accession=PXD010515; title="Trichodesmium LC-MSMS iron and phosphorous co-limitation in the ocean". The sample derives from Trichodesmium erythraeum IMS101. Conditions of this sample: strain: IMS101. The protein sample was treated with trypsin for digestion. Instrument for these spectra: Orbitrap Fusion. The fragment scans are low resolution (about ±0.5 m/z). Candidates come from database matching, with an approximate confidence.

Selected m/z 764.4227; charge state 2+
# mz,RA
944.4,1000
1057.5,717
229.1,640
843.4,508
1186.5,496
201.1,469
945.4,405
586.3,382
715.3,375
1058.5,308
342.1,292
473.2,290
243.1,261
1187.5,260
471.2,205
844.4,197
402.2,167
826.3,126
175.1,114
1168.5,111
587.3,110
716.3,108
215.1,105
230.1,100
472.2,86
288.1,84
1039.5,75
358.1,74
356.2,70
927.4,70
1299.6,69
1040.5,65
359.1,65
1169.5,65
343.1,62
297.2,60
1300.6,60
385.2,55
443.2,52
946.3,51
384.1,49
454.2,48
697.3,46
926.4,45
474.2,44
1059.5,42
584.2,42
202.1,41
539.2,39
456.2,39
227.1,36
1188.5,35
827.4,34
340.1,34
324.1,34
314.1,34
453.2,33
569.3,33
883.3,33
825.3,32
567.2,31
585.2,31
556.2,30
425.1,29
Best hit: DLLELTQEIANLR, probability 99%
Modified residues: none | Formula: C66H114N18O23 | Calculated mass: 1526.8304 Da | Bond coverage: 11 of 12 | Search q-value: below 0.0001 | Protein: Uncharacterized protein (Tery_2890, Q110L4) | Species: Trichodesmium erythraeum | Neutral mass: 1526.831 Da | Residues the ladder does not order: D1-L2
Peaks accounted for:
* 175.1 = y1
* 201.1 = a2
* 229.1 = b2
* 288.1 = y2
* 314.1 = a3
* 324.1 = b3-H2O
* 342.1 = b3
* 358.1 = y6++
* 384.1 = y3-H2O
* 385.2 = y3-NH3
* 402.2 = y3
* 443.2 = a4
* 453.2 = b4-H2O
* 454.2 = b4-NH3
* 456.2 = y4-NH3
* 471.2 = b4
* 472.2 = b4 isotope
* 473.2 = y4
* 474.2 = y4 isotope
* 556.2 = a5
* 567.2 = b5-NH3
* 569.3 = y5-NH3
* 584.2 = b5
* 586.3 = y5
* 587.3 = y5 isotope
* 697.3 = y6-H2O
* 715.3 = y6
* 716.3 = y6 isotope
* 825.3 = y7-H2O
* 826.3 = y7-NH3
* 827.4 = y7-NH3 isotope
* 843.4 = y7
* 844.4 = y7 isotope
* 926.4 = y8-H2O
* 927.4 = y8-NH3
* 944.4 = y8
* 945.4 = y8 isotope
* 1039.5 = y9-H2O
* 1057.5 = y9
* 1058.5 = y9 isotope
* 1168.5 = y10-H2O
* 1186.5 = y10
* 1187.5 = y10 isotope
* 1299.6 = y11
* 1300.6 = y11 isotope